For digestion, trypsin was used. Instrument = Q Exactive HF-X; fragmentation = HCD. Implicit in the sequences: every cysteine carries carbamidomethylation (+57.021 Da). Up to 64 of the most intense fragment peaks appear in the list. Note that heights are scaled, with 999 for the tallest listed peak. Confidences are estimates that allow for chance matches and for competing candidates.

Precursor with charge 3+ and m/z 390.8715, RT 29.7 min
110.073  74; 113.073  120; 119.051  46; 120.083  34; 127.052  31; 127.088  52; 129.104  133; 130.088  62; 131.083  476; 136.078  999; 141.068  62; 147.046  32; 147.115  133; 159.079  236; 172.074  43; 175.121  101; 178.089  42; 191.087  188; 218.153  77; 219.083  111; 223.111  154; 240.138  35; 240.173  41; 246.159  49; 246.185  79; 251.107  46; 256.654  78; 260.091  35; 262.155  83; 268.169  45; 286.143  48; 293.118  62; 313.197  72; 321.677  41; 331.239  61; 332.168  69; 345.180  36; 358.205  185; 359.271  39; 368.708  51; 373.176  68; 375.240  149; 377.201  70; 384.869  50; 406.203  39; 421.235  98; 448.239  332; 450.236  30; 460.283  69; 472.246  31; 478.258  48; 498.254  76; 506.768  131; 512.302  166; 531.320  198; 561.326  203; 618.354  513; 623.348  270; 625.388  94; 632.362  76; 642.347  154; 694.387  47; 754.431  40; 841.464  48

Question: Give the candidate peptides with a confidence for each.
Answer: GTGNSELHLSR
Conf.: confident

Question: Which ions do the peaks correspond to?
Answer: {"110.073": "immonium H", "131.083": "a2+", "141.068": "b2-H2O+", "159.079": "b2+", "175.121": "y1+", "256.654": "y4++", "262.155": "y2+", "313.197": "y5++", "375.240": "y3+", "384.869": "prec-H2O+++", "421.235": "y7++", "478.258": "y8++", "498.254": "y9-NH3++", "506.768": "y9++", "512.302": "y4+", "625.388": "y5+", "754.431": "y6+", "841.464": "y7+"}
Likely interfering peptide: M(+15.99)AIAMAR (2+), giving b2+ 219.083, y2+ 246.159, b3+ 332.168, y3+ 377.201, y4+ 448.239, y5+ 561.326, y6+ 632.362